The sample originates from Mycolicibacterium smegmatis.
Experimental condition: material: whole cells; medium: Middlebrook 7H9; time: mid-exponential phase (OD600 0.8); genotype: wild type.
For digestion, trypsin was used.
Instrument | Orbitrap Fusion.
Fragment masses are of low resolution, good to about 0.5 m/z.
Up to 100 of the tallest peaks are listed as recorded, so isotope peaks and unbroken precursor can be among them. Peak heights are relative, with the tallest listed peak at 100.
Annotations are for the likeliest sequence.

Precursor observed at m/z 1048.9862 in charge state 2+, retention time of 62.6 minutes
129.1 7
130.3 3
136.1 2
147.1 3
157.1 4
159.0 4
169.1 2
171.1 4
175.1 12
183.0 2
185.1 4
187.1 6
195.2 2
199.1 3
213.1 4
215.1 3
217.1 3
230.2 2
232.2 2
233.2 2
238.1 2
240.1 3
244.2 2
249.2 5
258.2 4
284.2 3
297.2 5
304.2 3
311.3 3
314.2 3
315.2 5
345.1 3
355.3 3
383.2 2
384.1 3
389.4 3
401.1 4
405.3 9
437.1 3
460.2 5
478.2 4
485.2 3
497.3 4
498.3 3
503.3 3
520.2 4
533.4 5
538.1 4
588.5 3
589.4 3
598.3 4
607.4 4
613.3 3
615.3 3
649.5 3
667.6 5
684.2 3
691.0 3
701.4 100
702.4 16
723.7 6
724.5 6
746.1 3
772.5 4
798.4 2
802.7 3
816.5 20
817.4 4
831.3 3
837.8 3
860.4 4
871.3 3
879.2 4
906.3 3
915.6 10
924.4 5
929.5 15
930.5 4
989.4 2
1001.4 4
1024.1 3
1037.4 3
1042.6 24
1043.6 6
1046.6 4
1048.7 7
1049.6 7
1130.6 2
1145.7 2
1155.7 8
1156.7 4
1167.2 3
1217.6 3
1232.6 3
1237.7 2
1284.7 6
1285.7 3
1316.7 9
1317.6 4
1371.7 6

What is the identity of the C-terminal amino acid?
R, arginine.

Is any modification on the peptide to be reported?
Yes. Present: oxidation on M6.

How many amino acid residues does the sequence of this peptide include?
19 residues.

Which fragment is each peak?
175.1,y1
304.2,y2
405.3,y3
533.4,y4
701.4,y6
816.5,y7
929.5,y8
1042.6,y9
1155.7,y10
1284.7,y11
1371.7,y12
478.2,b5
798.4,y7-H2O
171.1,b2-H2O
258.2,b3-H2O
345.1,b4-H2O
460.2,b5-H2O
924.4,b9-H2O
1037.4,b10-H2O
702.4,y6 isotope
817.4,y7 isotope
930.5,y8 isotope
1043.6,y9 isotope
1156.7,y10 isotope
1285.7,y11 isotope

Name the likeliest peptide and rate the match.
{"STSSDM(ox)TSEILLDPAQTER": "99%"}